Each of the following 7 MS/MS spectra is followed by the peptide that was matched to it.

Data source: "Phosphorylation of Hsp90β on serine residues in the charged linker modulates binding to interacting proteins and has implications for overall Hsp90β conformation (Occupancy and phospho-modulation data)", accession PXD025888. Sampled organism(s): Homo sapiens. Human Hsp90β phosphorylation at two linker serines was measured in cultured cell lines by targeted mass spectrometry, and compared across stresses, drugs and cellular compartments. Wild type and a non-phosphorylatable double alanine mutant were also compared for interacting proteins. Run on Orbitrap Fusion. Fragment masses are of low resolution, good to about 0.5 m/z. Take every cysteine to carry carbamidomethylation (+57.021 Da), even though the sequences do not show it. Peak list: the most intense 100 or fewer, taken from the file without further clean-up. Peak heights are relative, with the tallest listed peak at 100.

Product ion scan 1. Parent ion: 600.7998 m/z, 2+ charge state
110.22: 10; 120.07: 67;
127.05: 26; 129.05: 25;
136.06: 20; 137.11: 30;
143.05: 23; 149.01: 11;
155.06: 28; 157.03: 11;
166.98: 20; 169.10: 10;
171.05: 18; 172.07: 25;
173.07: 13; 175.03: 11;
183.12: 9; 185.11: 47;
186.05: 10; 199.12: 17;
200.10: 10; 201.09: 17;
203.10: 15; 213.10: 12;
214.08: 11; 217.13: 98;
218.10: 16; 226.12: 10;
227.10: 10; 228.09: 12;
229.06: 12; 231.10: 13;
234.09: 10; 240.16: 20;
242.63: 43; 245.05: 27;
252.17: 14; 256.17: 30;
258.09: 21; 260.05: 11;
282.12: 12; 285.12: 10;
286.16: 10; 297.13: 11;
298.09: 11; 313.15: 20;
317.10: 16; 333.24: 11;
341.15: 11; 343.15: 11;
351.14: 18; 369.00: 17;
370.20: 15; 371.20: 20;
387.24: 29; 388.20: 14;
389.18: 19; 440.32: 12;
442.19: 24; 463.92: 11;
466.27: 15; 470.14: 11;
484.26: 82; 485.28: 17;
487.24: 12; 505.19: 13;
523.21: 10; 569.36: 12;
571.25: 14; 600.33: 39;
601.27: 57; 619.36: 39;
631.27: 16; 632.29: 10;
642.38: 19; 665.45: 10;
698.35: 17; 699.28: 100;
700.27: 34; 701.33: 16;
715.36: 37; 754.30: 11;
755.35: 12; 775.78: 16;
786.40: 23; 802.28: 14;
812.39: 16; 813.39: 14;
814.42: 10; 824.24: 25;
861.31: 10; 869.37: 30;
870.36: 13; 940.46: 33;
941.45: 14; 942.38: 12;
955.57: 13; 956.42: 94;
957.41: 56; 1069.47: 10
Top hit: MLSGIGAEGEAR(+10.01)
Confidence: confident
Modified residues: a heavy SILAC label on R12; Share of listed intensity explained: 35%; Protein match: Chromatin assembly factor 1 subunit B (CHAF1B, Q13112); Order taken from the database: G9-E10
What each peak is: 699.28 = y7+, 217.13 = a2+, 956.42 = y10+, 484.26 = b5-H2O+, 957.41 = y10+ isotope, 185.11 = y1+, 700.27 = y7+ isotope, 869.37 = y9+, 256.17 = y2+, 245.05 = b2+, 442.19 = y4+, 371.20 = b4-H2O+, 389.18 = b4+, 642.38 = y6+, 485.28 = b5-H2O+ isotope, 812.39 = y8+, 571.25 = y5+, 870.36 = y9+ isotope, 1069.47 = y11+

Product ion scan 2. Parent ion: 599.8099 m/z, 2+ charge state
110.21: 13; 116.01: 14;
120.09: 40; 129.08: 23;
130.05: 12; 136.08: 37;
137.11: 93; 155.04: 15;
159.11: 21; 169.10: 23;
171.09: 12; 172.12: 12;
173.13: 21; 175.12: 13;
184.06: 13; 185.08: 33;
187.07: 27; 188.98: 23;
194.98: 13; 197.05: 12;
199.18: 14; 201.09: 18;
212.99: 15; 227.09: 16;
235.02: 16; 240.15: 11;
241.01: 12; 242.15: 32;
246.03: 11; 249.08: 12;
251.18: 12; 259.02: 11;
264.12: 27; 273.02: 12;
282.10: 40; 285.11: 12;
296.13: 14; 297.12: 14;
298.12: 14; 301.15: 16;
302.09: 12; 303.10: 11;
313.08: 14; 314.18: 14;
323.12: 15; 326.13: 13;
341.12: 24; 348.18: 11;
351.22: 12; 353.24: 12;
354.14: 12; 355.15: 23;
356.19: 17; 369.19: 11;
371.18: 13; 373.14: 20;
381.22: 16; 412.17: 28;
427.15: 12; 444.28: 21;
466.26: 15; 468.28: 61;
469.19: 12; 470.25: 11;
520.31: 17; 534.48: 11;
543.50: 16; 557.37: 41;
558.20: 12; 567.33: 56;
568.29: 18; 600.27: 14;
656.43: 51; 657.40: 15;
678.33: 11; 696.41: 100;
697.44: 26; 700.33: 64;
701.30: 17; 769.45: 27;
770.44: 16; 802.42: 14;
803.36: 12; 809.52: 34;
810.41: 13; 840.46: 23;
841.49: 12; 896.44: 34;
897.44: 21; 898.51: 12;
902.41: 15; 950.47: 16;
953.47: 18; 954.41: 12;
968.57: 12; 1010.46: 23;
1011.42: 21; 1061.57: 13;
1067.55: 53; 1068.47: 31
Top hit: MGGGSIEVSVPR(+10.01)
Confidence: confident
Modified residues: a heavy SILAC label on R12; Share of listed intensity explained: 34%; Protein match: Far upstream element-binding protein 3 (FUBP3, Q96I24); Order taken from the database: none
What each peak is: 696.41 = y6+, 468.28 = y4+, 567.33 = y5+, 1067.55 = y11+, 282.10 = y2+, 809.52 = y7+, 896.44 = y8+, 185.08 = y1+, 1068.47 = y11+ isotope, 264.12 = y2-H2O+, 697.44 = y6+ isotope, 188.98 = b2+, 1010.46 = y10+, 897.44 = y8+ isotope, 953.47 = y9+, 568.29 = y5+ isotope, 381.22 = y3+, 810.41 = y7+ isotope, 954.41 = y9+ isotope, 171.09 = b2-H2O+, 469.19 = y4+ isotope, 285.11 = b4-H2O+, 246.03 = b3+, 303.10 = b4+, 678.33 = y6-H2O+

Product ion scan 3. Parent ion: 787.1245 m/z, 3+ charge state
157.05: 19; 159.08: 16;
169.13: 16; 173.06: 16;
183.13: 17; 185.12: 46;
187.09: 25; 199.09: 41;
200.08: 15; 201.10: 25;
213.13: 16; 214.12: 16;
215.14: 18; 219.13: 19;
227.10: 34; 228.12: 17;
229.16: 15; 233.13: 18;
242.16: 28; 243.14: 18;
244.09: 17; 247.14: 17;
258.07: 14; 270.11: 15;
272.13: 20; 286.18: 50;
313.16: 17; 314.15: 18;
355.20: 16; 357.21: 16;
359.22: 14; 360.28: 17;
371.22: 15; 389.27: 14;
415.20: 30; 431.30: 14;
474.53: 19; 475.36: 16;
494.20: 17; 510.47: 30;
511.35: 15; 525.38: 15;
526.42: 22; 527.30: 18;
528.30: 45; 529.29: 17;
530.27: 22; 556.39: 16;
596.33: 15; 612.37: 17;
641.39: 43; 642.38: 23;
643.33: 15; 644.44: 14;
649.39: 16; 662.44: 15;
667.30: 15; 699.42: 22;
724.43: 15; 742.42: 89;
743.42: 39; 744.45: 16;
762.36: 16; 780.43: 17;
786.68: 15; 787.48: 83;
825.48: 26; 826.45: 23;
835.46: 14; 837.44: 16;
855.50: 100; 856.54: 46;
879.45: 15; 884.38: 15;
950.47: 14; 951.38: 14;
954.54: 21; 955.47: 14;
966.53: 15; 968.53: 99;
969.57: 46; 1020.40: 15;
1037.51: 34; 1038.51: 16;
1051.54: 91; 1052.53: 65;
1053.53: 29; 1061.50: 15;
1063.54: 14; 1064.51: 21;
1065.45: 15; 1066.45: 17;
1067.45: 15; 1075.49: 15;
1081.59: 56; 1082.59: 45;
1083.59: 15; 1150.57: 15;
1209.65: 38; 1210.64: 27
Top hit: EK(+8.01)NESAIVSAIQILLTLLETR(+10.01)
Confidence: confident
Modified residues: a heavy SILAC label on K2 and a heavy SILAC label on R21; Share of listed intensity explained: 40%; Protein match: Serine/threonine-protein phosphatase 6 regulatory subunit 3 (PPP6R3, Q5H9R7); Order taken from the database: E1-A6, A10-I11
What each peak is: 855.50 = y7+, 968.53 = y8+, 742.42 = y6+, 1081.59 = y9+, 286.18 = y2+, 969.57 = y8+ isotope, 856.54 = y7+ isotope, 185.12 = y1+, 1082.59 = y9+ isotope, 528.30 = y4+, 641.39 = y5+, 743.42 = y6+ isotope, 1209.65 = y10+, 1037.51 = b10+ or b19++, 415.20 = y3+, 1210.64 = y10+ isotope, 642.38 = y5+ isotope, 529.29 = y4+ isotope, 780.43 = b7+, 762.36 = b7-H2O+, 879.45 = b8+, 667.30 = b6+, 724.43 = y6-H2O+, 966.53 = b9+, 1150.57 = b11+, 596.33 = b5+ or y10-H2O++

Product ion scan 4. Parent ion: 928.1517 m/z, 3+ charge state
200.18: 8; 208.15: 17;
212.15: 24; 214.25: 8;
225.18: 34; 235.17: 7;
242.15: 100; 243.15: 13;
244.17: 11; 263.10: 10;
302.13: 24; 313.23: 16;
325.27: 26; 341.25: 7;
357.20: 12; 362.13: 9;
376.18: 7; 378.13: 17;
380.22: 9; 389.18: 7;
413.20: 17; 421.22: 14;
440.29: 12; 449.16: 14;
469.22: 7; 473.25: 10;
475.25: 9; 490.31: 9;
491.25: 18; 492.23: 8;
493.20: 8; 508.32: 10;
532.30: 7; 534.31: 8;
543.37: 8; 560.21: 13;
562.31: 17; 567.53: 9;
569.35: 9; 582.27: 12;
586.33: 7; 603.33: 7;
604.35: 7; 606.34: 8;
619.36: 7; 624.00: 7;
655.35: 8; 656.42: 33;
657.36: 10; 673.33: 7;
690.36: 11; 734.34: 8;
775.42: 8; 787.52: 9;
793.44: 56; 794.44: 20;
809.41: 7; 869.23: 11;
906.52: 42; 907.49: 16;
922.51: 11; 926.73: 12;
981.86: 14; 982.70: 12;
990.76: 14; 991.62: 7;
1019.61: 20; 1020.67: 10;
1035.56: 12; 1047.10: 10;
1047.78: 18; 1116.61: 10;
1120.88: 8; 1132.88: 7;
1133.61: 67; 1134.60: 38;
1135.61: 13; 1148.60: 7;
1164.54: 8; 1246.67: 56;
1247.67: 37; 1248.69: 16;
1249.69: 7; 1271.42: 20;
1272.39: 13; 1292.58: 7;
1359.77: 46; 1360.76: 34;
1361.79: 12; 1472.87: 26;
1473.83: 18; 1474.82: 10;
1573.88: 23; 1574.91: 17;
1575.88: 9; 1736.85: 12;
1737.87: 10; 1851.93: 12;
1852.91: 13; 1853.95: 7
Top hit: LQADDFLQDYTLLINILHSEDLGK(+8.01)
Confidence: confident
Modified residues: a heavy SILAC label on K24; Share of listed intensity explained: 63%; Protein match: SUMO-activating enzyme subunit 2 (UBA2, Q9UBT2); Order taken from the database: L1-Q2, G23-K24
What each peak is: 242.15 = b2+, 1133.61 = y10+, 1246.67 = y11+, 793.44 = y7+, 1359.77 = y12+, 906.52 = y8+, 1134.60 = y10+ isotope, 1247.67 = y11+ isotope, 225.18 = b2-NH3+, 1360.76 = y12+ isotope, 656.42 = y6+, 325.27 = y3+, 1472.87 = y13+, 212.15 = y2+, 1573.88 = y14+, 794.44 = y7+ isotope, 1271.42 = y22++, 1019.61 = y9+, 1473.83 = y13+ isotope, 1574.91 = y14+ isotope, 907.49 = y8+ isotope, 313.23 = b3+, 990.76 = y17++, 1852.91 = y16+ isotope, 440.29 = y4+, 1736.85 = y15+, 1851.93 = y16+, 690.36 = b6+, 922.51 = prec-H2O+++, 869.23 = y15++, 1737.87 = y15+ isotope, 1020.67 = y9+ isotope, 657.36 = y6+ isotope, 1047.10 = y18++, 1116.61 = y10-NH3+, 567.53 = y10++, 569.35 = y5+, 787.52 = y14++, 214.25 = a2+, 543.37 = b5+, 1120.88 = y19++, 673.33 = b6-NH3+, 1292.58 = b11-H2O+, 624.00 = y11++

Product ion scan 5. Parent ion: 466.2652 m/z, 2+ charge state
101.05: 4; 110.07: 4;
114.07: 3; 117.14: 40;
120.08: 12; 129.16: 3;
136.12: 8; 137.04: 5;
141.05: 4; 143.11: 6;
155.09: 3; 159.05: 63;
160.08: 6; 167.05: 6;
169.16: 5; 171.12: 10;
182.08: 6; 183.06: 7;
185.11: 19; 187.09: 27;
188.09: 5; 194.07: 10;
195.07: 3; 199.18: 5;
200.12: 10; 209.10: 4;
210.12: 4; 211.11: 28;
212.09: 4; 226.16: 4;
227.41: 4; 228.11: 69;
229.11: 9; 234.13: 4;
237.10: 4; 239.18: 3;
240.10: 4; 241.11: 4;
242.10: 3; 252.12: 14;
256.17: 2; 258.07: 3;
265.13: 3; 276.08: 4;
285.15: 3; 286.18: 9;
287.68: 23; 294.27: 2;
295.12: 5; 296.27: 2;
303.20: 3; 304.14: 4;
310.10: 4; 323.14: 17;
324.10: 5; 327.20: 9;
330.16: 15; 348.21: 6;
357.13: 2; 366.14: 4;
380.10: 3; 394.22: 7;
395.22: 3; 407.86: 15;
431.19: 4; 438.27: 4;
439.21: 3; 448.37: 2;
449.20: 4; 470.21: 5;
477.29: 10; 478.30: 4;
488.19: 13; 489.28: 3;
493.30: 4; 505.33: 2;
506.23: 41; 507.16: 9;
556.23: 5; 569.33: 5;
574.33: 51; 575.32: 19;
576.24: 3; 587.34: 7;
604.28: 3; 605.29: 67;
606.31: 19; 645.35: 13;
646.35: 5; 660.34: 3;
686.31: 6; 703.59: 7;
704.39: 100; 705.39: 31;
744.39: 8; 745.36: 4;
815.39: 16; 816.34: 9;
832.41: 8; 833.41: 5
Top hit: VQVVGTYR(+10.01)
Confidence: confident
Modified residues: a heavy SILAC label on R8; Share of listed intensity explained: 48%; Protein match: DNA replication licensing factor MCM3 (MCM3, P25205); Order taken from the database: none
What each peak is: 704.39 = y6+, 228.11 = b2+, 605.29 = y5+, 506.23 = y4+, 705.39 = y6+ isotope, 211.11 = b2-NH3+, 606.31 = y5+ isotope, 185.11 = y1+, 815.39 = y7-NH3+, 407.86 = y7-H2O++, 330.16 = y2-H2O+, 488.19 = y4-H2O+, 200.12 = a2+, 327.20 = b3+, 507.16 = y4+ isotope, 816.34 = y7-NH3+ isotope, 832.41 = y7+, 136.12 = immonium Y, 587.34 = y5-H2O+, 167.05 = y1-H2O+, 348.21 = y2+, 833.41 = y7+ isotope, 431.19 = y3-H2O+, 210.12 = b2-H2O+, 449.20 = y3+, 310.10 = b3-NH3+

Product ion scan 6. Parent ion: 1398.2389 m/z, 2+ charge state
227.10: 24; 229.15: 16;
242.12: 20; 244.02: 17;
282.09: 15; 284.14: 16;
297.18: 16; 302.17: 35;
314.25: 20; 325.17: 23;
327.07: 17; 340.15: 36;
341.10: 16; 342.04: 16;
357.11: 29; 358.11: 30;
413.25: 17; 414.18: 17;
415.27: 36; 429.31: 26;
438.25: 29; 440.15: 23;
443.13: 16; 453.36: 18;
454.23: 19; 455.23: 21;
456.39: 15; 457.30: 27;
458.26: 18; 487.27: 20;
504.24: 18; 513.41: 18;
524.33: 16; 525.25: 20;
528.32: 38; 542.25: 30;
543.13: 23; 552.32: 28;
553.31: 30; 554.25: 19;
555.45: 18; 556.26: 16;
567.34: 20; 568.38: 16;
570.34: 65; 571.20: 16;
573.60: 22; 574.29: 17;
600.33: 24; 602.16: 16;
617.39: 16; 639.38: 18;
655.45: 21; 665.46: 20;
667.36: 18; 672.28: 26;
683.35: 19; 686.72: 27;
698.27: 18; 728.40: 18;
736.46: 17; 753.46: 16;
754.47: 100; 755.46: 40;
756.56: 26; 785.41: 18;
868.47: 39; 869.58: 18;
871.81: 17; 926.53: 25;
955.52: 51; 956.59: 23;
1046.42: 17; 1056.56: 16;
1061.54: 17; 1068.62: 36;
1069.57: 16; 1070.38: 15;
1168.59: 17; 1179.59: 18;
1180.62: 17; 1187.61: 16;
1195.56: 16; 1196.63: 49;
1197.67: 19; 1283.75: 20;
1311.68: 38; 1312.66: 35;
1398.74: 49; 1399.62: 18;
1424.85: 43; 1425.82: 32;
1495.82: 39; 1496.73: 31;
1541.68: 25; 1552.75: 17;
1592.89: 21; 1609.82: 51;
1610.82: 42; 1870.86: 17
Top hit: LDQGGVIQDFINALDQLSNPELLFK(+8.01)
Confidence: confident
Modified residues: a heavy SILAC label on K25; Share of listed intensity explained: 53%; Protein match: DNA-dependent protein kinase catalytic subunit (PRKDC, P78527); Order taken from the database: L1-D2, G5-V6, Q8-D9, F10-I11, P20-E21, F24-K25
What each peak is: 754.47 = y6+, 570.34 = b6+, 1609.82 = y14+, 955.52 = y8+, 1196.63 = y10+, 1424.85 = y12+, 1610.82 = y14+ isotope, 755.46 = y6+ isotope, 868.47 = y7+, 1495.82 = y13+, 528.32 = y4+, 1311.68 = y11+, 340.15 = b3-NH3+, 1068.62 = y9+, 415.27 = y3+, 302.17 = y2+, 1312.66 = y11+ isotope, 1425.82 = y12+ isotope, 1496.73 = y13+ isotope, 542.25 = a6+, 553.31 = b6-NH3+, 357.11 = b3+, 552.32 = b6-H2O+, 926.53 = b9+, 956.59 = y8+ isotope, 655.45 = a7+, 683.35 = b7+, 454.23 = b5-NH3+, 1197.67 = y10+ isotope, 1179.59 = y10-NH3+, 639.38 = y5-H2O+, 869.58 = y7+ isotope, 1168.59 = b11-H2O+, 414.18 = b4+, 1180.62 = y10-NH3+ isotope, 736.46 = y6-H2O+, 1056.56 = b10-NH3+, 1069.57 = y9+ isotope, 443.13 = a5+, 229.15 = b2+, 571.20 = b6+ isotope, 284.14 = y2-H2O+

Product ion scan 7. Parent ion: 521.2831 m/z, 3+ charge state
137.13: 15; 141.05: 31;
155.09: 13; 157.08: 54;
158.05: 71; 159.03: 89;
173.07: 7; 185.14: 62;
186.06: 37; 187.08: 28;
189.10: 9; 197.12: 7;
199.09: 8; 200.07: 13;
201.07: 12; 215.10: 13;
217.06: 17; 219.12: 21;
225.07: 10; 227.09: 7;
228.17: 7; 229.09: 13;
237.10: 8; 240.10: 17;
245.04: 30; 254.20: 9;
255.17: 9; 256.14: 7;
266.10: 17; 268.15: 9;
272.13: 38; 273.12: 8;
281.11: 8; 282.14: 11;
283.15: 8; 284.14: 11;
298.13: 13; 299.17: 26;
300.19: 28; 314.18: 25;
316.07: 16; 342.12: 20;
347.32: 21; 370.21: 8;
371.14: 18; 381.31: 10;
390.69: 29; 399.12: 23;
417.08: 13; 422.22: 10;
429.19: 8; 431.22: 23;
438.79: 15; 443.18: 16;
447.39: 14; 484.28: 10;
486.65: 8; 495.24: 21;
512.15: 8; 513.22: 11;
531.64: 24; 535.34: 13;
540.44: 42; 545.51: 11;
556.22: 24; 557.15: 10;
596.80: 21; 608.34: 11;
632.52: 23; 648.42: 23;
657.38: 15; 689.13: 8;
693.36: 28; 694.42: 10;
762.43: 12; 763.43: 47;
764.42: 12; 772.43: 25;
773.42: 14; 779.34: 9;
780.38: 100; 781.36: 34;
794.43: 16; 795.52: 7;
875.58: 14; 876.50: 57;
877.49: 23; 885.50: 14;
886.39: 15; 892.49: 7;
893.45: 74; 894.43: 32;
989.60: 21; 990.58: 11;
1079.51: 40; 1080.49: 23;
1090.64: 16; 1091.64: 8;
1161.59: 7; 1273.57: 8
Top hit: NALALWLSHLEER(+10.01)
Confidence: confident
Modified residues: a heavy SILAC label on R13; Share of listed intensity explained: 41%; Protein match: Protein Smaug homolog 2 (SAMD4B, Q5PRF9); Order taken from the database: N1-L3
What each peak is: 780.38 = y6+, 159.03 = immonium W, 893.45 = y7+, 158.05 = a2+, 185.14 = y1+, 540.44 = y8++, 1079.51 = y8+, 781.36 = y6+ isotope, 894.43 = y7+ isotope, 390.69 = y6++, 693.36 = y5+, 299.17 = b3+, 314.18 = y2+, 556.22 = y4+, 1080.49 = y8+ isotope, 632.52 = y10++, 347.32 = y5++, 596.80 = y9++, 443.18 = y3+, 447.39 = y7++, 282.14 = b3-NH3+, 557.15 = y4+ isotope, 694.42 = y5+ isotope, 370.21 = b4+, 281.11 = b3-H2O+